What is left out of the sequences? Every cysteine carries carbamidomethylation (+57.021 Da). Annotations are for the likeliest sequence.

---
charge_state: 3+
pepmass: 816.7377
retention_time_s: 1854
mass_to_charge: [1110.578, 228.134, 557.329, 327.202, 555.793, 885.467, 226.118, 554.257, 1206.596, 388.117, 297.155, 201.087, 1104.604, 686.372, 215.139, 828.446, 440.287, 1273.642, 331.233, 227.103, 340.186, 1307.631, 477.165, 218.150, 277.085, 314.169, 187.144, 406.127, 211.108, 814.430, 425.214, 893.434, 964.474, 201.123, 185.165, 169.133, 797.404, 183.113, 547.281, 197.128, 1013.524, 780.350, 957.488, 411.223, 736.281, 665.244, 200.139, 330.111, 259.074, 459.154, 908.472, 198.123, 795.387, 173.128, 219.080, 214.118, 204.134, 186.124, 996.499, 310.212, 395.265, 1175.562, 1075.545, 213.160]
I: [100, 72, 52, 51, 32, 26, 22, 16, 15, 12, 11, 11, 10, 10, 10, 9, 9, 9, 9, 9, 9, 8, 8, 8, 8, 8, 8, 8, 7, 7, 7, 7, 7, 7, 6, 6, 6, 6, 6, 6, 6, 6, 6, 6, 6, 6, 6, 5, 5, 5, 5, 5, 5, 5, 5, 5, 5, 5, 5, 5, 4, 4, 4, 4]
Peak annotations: internal VI-CO at 185.165 | internal NV-CO at 186.124 | internal PQ-CO at 198.123 | a2 at 200.139 | internal AE at 201.087 | y2-NH3 at 201.123 | b2-NH3 at 211.108 | internal VI at 213.160 | internal NV at 214.118 | y2 at 218.150 | internal M[Oxidation]A at 219.080 | internal PQ at 226.118 | internal EP at 227.103 | b2 at 228.134 | internal EM[Oxidation]-H2O at 259.074 | internal EM[Oxidation] at 277.085 | internal PQA at 297.155 | internal ELA at 314.169 | b3 at 327.202 | y3 at 331.233 | internal PEL at 340.186 | internal EEM[Oxidation]-H2O at 388.117 | internal EEM[Oxidation] at 406.127 | internal PELA at 411.223 | internal PQAQ at 425.214 | b4 at 440.287 | internal AEEM[Oxidation] at 477.165 | y10-NH3^2 at 547.281 | internal PQAQE at 554.257 | y10^2 at 555.793 | y5 at 557.329 | y6 at 686.372 | y7-NH3 at 797.404 | y7 at 814.430 | b8 at 828.446 | y8 at 885.467 | b9 at 957.488 | y9-NH3 at 996.499 | y9 at 1013.524 | y10 at 1110.578 | b11 at 1175.562 | y11 at 1273.642
Interpretation: INVISTAEEM[Oxidation]AYPQAQEPELAK, probability 99%
Theoretical neutral mass: 2447.1890 Da
Error: +0.9 ppm
Protein: 2,4-diaminopentanoate:NAD(P)+ oxidoreductase (SAMN05660923_00499, A0A1H2SQ70)
Position in protein: 100-121
Neutral mass: 2447.191 Da

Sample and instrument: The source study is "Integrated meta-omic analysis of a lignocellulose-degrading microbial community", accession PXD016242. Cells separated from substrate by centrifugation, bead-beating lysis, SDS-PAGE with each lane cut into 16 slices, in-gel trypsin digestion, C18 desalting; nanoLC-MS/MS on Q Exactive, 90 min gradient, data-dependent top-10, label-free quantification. Sample conditions: organism: SEM1b microbial consortium (Ruminiclostridium thermocellum, Coprothermobacter proteolyticus, Methanothermobacter thermautotrophicus and others); material: cells from culture; medium: spruce cellulose medium; time: 13 h. Digest: trypsin. Peptides were fragmented with HCD and the spectra were recorded on Q Exactive.